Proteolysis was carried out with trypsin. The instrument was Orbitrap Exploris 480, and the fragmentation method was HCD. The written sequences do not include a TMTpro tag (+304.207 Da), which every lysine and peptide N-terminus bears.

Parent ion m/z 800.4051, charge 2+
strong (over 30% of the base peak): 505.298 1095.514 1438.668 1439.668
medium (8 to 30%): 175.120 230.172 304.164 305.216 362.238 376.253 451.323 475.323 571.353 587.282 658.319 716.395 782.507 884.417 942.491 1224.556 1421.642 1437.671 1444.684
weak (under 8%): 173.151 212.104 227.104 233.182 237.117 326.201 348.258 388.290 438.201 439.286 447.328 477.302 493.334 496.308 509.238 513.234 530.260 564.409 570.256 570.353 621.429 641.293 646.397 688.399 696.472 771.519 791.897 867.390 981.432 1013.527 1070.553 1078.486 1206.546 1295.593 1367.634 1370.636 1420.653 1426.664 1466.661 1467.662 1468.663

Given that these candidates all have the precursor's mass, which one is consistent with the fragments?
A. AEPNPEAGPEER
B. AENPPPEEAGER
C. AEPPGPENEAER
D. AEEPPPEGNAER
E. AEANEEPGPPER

Final answer: A, AEPNPEAGPEER.

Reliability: secure, 99%
Peaks accounted for:
| m/z | ion |
|---|---|
| 175.12 | y(1)+ |
| 212.10 | int PN |
| 227.10 | int EP |
| 304.16 | y(2)+ |
| 305.22 | tag ion |
| 348.26 | a(1)+ |
| 376.25 | b(1)+ |
| 438.20 | int EPNP |
| 477.30 | a(2)+ |
| 505.30 | b(2)+ |
| 509.24 | int PNPEA |
| 513.23 | y(4)-NH3+ |
| 530.26 | y(4)+ |
| 570.26 | y(5)-NH3+ |
| 587.28 | y(5)+ |
| 641.29 | y(6)-NH3+ |
| 658.32 | y(6)+ |
| 688.40 | a(4)+ |
| 716.40 | b(4)+ |
| 791.90 | prec-NH3++ |
| 867.39 | y(8)-NH3+ |
| 884.42 | y(8)+ |
| 942.49 | b(6)+ |
| 981.43 | y(9)-NH3+ |
| 1013.53 | b(7)+ |
| 1070.55 | b(8)+ |
| 1078.49 | y(10)-NH3+ |
| 1095.51 | y(10)+ |
| 1206.55 | y(11)-H2O+ |
| 1224.56 | y(11)+ |